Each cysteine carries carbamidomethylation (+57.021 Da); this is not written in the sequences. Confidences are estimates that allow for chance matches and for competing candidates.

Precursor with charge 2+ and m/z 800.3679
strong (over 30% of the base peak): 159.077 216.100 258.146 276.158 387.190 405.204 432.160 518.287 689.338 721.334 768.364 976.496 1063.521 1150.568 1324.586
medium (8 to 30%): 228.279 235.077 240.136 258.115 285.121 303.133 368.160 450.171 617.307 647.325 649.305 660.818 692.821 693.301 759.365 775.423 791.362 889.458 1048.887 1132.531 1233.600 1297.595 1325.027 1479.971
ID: SAGSM(ox)SSSNKELEEK
Confidence: almost certain, 99%
Also possible: none close
Theoretical neutral mass: 1598.7094 Da; Mass error: +7.4 ppm; Bonds covered: 12 of 14; Cleavage: one end was not made by the enzyme
Ion assignments:
- y2+, 276.16
- y3+, 405.20
- y4+, 518.29
- y5+, 647.33
- y6+, 775.42
- y7+, 889.46
- y8+, 976.50
- y9+, 1063.52
- y10+, 1150.57
- y11+, 1297.60
- y11++, 649.31
- y12++, 692.82
- y13++, 721.33
- b2+, 159.08
- b3+, 216.10
- b4+, 303.13
- b5+, 450.17
- b13+, 1324.59
- y2-H2O+, 258.15
- y3-H2O+, 387.19
- y11-CH4SO+, 1233.60
- y11-CH4SO++, 617.31
- y12-CH4SO++, 660.82
- y13-CH4SO++, 689.34
- b4-H2O+, 285.12
- b5-H2O+, 432.16
- p-CH4SO++, 768.36
- p-H2O++, 791.36
- int. SM(ox), 235.08

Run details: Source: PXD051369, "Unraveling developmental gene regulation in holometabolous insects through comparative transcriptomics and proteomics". This one is from Bombyx mori. Recorded for this sample: material: whole animal; time: egg, freshly laid (white); stage: egg. Proteins were cut into peptides with trypsin. Acquisition details: instrument Orbitrap Exploris 480, fragmentation HCD.